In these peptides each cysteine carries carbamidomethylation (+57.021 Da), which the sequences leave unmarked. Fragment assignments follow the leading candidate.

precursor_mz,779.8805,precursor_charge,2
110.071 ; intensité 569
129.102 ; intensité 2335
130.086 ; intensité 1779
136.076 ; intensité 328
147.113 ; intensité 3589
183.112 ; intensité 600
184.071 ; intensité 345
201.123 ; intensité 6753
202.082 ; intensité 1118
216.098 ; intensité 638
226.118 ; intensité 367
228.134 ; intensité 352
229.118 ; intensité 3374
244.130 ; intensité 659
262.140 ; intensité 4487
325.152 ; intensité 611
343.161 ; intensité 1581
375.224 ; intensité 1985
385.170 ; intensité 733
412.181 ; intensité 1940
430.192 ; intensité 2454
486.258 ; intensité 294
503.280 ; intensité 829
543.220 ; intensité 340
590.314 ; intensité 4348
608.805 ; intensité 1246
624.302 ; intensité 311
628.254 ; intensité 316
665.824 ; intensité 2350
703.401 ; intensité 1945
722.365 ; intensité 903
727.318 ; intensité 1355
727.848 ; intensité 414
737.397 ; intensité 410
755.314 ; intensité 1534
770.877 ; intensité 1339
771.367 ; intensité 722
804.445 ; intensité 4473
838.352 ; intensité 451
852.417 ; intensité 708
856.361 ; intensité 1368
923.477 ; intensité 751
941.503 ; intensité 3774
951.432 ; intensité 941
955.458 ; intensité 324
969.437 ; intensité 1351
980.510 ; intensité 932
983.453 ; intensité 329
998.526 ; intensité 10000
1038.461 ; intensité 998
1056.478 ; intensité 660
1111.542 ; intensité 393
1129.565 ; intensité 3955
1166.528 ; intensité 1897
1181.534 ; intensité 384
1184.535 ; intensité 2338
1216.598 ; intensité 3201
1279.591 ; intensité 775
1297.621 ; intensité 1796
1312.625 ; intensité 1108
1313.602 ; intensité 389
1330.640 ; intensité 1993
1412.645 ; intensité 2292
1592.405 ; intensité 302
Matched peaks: imm. H 110.071, y1-H2O 129.102, y1-NH3 130.086, y1 147.113, NS-H2O internal 184.071, a2 201.123, NS internal 202.082, SQ internal 216.098, LN internal 228.134, b2 229.118, y2-H2O 244.130, y2 262.140, b3-H2O 325.152, b3 343.161, y3 375.224, b4-H2O 412.181, b4 430.192, y4-NH3 486.258, y4 503.280, b5-H2O 543.220, y5 590.314, y11++ 608.805, y12++ 665.824, y6 703.401, y13++ 722.365, a7 727.318, b7 755.314, parent-H2O++ 770.877, parent-NH3++ 771.367, y7 804.445, b8-H2O 838.352, b8 856.361, y8 941.503, b9-H2O 951.432, b9 969.437, y9-H2O 980.510, y9 998.526, b10-H2O 1038.461, b10 1056.478, y10 1129.565, b11-H2O 1166.528, b11 1184.535, y11 1216.598, b12 1297.621, y12-H2O 1312.625, y12 1330.640, b13 1412.645
Proposed peptides:
1. DLNSMGHTLSQLDK [99%]
Molecular formula: C64H107N19O24S
Calculated monoisotopic mass: 1557.7457 Da
Mass error: +0.5 ppm
Share of listed intensity explained: 92%
Backbone bonds with an ion: 13 of 13
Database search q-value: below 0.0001
Source protein: Uncharacterized protein (SMACR_05521, A0A8S8ZW50)
Protein positions: 123-136
Taxon: Sordaria macrospora
Precursor neutral mass: 1557.746 Da

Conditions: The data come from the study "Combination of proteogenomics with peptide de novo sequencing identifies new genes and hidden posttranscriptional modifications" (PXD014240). Material from Sordaria macrospora was analysed. Conditions of this sample: strain: R19027 (wild type); genotype: wild type; genome: PRJNA391581; material: mycelium; time: 7 days; medium: BMM liquid medium; method: trypsin digestion, pH 8. Proteolytic enzyme: trypsin.